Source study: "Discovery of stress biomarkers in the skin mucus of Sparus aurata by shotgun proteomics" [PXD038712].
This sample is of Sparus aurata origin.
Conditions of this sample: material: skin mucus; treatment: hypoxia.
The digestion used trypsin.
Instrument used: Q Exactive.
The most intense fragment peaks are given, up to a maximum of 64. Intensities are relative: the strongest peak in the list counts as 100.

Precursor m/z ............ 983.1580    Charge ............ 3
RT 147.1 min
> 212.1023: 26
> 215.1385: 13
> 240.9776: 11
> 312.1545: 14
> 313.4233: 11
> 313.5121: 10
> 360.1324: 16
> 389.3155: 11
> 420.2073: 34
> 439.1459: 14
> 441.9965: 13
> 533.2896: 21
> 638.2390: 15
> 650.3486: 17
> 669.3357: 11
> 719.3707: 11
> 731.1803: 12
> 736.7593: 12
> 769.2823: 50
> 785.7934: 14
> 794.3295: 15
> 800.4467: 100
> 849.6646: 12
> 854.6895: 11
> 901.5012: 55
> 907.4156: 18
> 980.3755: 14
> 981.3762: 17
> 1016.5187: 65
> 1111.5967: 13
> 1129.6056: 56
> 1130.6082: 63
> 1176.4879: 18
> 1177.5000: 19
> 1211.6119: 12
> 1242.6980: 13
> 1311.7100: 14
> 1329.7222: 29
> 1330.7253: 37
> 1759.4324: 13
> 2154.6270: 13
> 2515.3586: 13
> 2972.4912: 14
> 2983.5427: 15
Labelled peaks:
212.1023	int(PN)
360.1324	int(C[Carbamidomethyl]AQ)
420.2073	y4
439.1459	b3
533.2896	y5
638.2390	b5
650.3486	int(PNPVLE)
769.2823	b6
800.4467	y8
901.5012	y9
980.3755	b8
981.3762	b8 iso1
1016.5187	y10
1111.5967	y11-H2O
1129.6056	y11
1130.6082	y11 iso1
1176.4879	b10
1177.5000	b10 iso1
1242.6980	y12
1311.7100	y13-H2O
1329.7222	y13
1330.7253	y13 iso1
Match: FMC[Carbamidomethyl]AQMPNPVLESISIIDTPGILSGEK
Confidence in the match: very high
Other candidates: none
Mods: carbamidomethylation on C3
Monoisotopic mass: 2946.4541 Da
Precursor mass error: -0.7 ppm
Matched intensity: 71%
Bonds covered: 13 of 26
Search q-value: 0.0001
Protein: EH domain-containing protein 1 (EHD1, A0A671WGY5)
Position in protein: 131-157
Taxon: Sparus aurata
Observed mass: 2946.452 Da
Residues the ladder does not order: F1-C3, A4-Q5, P7-N8, P9-V10, L11-I14, P20-I22, S24-K27